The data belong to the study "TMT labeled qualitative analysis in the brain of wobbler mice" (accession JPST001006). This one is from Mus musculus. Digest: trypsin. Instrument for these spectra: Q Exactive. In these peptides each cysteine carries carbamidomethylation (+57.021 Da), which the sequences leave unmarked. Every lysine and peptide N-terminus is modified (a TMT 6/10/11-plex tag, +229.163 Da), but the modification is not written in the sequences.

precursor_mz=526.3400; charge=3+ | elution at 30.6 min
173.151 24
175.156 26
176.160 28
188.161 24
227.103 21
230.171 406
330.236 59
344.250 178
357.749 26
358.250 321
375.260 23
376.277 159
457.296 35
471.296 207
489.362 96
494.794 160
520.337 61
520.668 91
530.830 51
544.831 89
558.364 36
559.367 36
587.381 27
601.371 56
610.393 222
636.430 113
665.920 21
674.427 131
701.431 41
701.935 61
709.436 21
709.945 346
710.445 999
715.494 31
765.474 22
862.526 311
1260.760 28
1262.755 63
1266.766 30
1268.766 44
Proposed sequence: QKPEFLK
Confidence: 0.99
PTMs: only the fixed ones
Chemical formula: C66[13C]12H128N13[15N]3O17
Theoretical neutral mass: 1575.9957 Da
Share of listed intensity explained: 47%
Backbone bonds with an ion: 6 of 6
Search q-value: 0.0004
Measured neutral mass: 1575.998 Da
Order not shown by the fragments: none
Interpreted peaks: cleaved tag 230.171 | a1 330.236 | b2²⁺ 358.250 | y1 376.277 | b4²⁺ 471.296 | y2 489.362 | precursor-H2O³⁺ 520.337 | precursor-NH3³⁺ 520.668 | b5²⁺ 544.831 | b6²⁺ 601.371 | y6²⁺ 610.393 | y3 636.430 | b2 715.494 | y4 765.474 | y5 862.526